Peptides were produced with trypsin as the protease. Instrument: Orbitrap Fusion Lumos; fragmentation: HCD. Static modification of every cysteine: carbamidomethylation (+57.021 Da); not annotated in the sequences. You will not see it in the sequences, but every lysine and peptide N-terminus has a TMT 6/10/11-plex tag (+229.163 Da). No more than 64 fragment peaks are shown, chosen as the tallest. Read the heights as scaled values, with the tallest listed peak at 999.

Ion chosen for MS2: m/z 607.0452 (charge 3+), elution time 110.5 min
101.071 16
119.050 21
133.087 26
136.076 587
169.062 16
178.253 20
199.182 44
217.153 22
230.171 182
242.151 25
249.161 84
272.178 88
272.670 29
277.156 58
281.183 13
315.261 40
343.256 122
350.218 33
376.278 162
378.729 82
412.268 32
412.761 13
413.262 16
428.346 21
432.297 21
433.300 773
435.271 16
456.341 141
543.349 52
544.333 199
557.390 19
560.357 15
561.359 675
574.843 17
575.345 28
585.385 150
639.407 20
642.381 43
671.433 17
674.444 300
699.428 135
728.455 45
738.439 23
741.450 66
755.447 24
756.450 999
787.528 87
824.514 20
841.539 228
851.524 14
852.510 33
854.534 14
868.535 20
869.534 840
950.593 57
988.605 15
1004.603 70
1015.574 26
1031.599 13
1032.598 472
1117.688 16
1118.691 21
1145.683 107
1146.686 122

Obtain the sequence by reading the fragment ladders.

Precursor neutral mass is 1818.114 Da (m/z 607.0452, charge state 3+).

The y ladder begins at 19.018 (water plus a proton) and is read from the C-terminus:
y1 376.278: +357.260 = K(+229.16)
y2 433.300: +57.022 = G
y3 561.359: +128.059 = Q
y4 674.444: +113.085 = L/I
y5 787.528: +113.084 = L/I
y6 950.593: +163.065 = Y
Last y ion to MH+: 868.53 = a gap that this step does not resolve

b ions: N-terminus first, starting mass one proton (1.007):
b1 343.256: +342.249 = L/I with the terminal +229.16
b2 456.341: +113.085 = L/I
b3 585.385: +129.044 = E
b4 699.428: +114.043 = N
b5 756.450: +57.022 = G
b6 869.534: +113.084 = L/I
b7 1032.598: +163.064 = Y
b8 1145.683: +113.085 = L/I

matched_peptide = LIENGIYLIQGK; calculated_mass = 1818.102 Da. The ladders do not distinguish L from I.

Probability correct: 99%
Identified fragments:
* 376.278 = y1
* 433.300 = y2
* 217.153 = y2^2+
* 561.359 = y3
* 281.183 = y3^2+
* 674.444 = y4
* 787.528 = y5
* 950.593 = y6
* 343.256 = b1
* 456.341 = b2
* 585.385 = b3
* 699.428 = b4
* 756.450 = b5
* 869.534 = b6
* 1032.598 = b7
* 1145.683 = b8
* 543.349 = y3-H2O
* 544.333 = y3-NH3
* 272.670 = y3-NH3^2+
* 738.439 = b5-H2O
* 851.524 = b6-H2O
* 852.510 = b6-NH3
* 1015.574 = b7-NH3
* 315.261 = a1
* 428.346 = a2
* 557.390 = a3
* 671.433 = a4
* 728.455 = a5
* 841.539 = a6
* 1004.603 = a7
* 1117.688 = a8
* 242.151 = IQ internal
* 249.161 = IY-CO internal
* 277.156 = IY internal
* 101.071 = Q immonium
* 136.076 = Y immonium
* 230.171 = tag ion
* 1118.691 = a8 isotope
* 1146.686 = b8 isotope